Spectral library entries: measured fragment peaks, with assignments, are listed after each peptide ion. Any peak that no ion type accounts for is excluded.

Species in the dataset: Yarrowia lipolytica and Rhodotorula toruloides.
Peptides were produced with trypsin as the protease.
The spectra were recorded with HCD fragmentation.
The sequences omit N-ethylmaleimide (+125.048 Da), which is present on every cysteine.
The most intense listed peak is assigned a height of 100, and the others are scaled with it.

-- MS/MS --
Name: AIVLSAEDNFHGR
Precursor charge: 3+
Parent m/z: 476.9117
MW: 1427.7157
#M/Z  Rel. Int.  assignment
110.070  5  imm H
131.081  14  SA-CO internal
157.132  100  a2
159.075  13  SA internal
173.091  4  AE-CO internal
173.127  5  LS-CO internal
175.118  5  y1
183.112  6  LS-H2O internal
185.127  60  b2
185.164  44  IV-CO internal
201.087  4  AE internal
201.122  60  LS internal
213.159  19  IV internal
232.139  21  y2
262.117  6  NF internal
284.196  28  b3
288.118  6  SAE internal
300.191  5  VLS internal
315.658  7  y5++
364.168  4  y6-H2O++
369.198  15  y3
373.172  12  y6++
428.687  18  y7-H2O++
437.693  20  y7++
473.211  27  y8++
507.723  9  y9-H2O++
508.218  6  y9-NH3++
516.266  13  y4
516.728  85  y9++
564.264  7  y10-H2O++
564.759  4  y10-NH3++
573.269  44  y10++
613.800  12  y11-H2O++
622.804  20  y11++
630.310  32  y5
745.337  65  y6
856.371  4  y7-H2O
874.379  38  y7
945.415  24  y8
1014.440  4  y9-H2O
1032.447  60  y9
Conf.: 0.99